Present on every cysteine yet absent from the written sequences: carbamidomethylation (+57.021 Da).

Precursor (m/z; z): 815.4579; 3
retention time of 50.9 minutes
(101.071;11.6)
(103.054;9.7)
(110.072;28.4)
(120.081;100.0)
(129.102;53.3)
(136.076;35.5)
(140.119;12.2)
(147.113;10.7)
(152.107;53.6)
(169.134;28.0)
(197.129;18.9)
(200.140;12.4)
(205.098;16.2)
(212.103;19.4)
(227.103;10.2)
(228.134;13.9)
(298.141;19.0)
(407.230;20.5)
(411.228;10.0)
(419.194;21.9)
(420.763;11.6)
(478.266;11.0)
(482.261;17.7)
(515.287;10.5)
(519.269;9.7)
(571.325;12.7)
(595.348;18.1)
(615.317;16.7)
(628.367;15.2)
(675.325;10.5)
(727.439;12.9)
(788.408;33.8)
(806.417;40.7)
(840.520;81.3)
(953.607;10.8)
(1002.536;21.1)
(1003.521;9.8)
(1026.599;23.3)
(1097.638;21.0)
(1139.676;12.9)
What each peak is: 120.081 = immonium F; 840.520 = y8; 129.102 = y1-H2O; 806.417 = b7; 788.408 = b7-H2O; 110.072 = immonium H; 169.134 = int(PV-CO); 419.194 = int(FGVD); 1002.536 = b9; 298.141 = int(PEA); 197.129 = int(PV); 595.348 = int(PEALAL); 482.261 = int(PEALA); 615.317 = int(PVFGVD); 205.098 = int(FG); 1139.676 = y11; 420.763 = y8^2; 953.607 = y9; 147.113 = y1; 675.325 = b6-H2O; 227.103 = int(PE); 411.228 = int(ALPE); 519.269 = b4
Peptide call: AHNK(+68.03)SSIPVFGVDALPEALALVK, probability 90%
Mods: crotonylation on K4 | Backbone bonds with an ion: 7 of 22 | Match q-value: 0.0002 | Protein: D-galactose/methyl-galactoside binding periplasmic protein MglB (mglB, P0AEE5) | Protein positions: 247-269 | Species: Escherichia coli

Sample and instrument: Sample origin: Escherichia coli. Sample details: material: whole-cell protein; genotype: wild type; extract: crotonyl-lysine peptide enrichment. Digestion was done with trypsin. Mass spectrometer Q Exactive, fragmentation HCD.